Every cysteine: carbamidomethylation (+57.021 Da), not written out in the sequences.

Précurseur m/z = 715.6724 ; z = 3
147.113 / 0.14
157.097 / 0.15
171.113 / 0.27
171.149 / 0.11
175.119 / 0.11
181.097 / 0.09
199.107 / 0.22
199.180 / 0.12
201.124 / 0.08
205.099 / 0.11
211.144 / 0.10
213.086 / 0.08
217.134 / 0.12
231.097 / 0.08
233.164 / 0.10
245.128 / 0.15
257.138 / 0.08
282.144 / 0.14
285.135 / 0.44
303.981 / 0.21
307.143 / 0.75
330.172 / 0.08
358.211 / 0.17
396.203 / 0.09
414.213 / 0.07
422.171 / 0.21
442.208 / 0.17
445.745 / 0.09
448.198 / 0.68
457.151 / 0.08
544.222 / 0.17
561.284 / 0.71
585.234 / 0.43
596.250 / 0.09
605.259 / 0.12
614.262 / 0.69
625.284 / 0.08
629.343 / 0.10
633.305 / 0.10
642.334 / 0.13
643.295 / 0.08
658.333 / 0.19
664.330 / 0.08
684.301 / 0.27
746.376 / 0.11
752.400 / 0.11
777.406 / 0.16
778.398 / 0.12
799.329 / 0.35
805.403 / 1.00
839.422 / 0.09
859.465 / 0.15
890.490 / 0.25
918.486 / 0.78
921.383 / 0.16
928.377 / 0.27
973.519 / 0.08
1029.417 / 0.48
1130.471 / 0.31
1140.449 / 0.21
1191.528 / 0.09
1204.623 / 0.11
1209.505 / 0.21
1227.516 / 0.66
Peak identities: {"147.113": "y1", "307.143": "y2", "422.171": "y3", "585.234": "y4", "684.301": "y5", "799.329": "y6", "928.377": "y7", "1029.417": "y8", "1130.471": "y9", "1227.516": "y10", "614.262": "y10²⁺", "285.135": "b2", "448.198": "b3", "561.284": "b4", "658.333": "b5", "805.403": "b6", "918.486": "b7", "1209.505": "y10-H2O", "605.259": "y10-H2O²⁺", "257.138": "a2", "777.406": "a6", "890.490": "a7", "171.113": "int PT-CO", "181.097": "int PT-H2O", "199.107": "int PT", "211.144": "int LP", "213.086": "int TE-H2O", "217.134": "int PF-CO", "231.097": "int TE", "245.128": "int PF", "358.211": "int LPF", "414.213": "int HYL", "544.222": "int PTTED", "643.295": "int PTTEDV"}
Possible identities:
* FHYLPFLPTTEDVYDCK, probability 0.99
Modified residues: only the fixed ones | Formula: C101H141N21O29S | Mass error: +1.3 ppm | Intensity explained: 76% | Measured neutral mass: 2143.995 Da | Stretches of unproven order: F1-H2

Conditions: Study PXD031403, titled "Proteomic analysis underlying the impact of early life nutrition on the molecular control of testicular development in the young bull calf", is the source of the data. Sample species: Bos taurus. Digestion: trypsin. For these measurements the instrument was Q Exactive and fragmentation was done by HCD.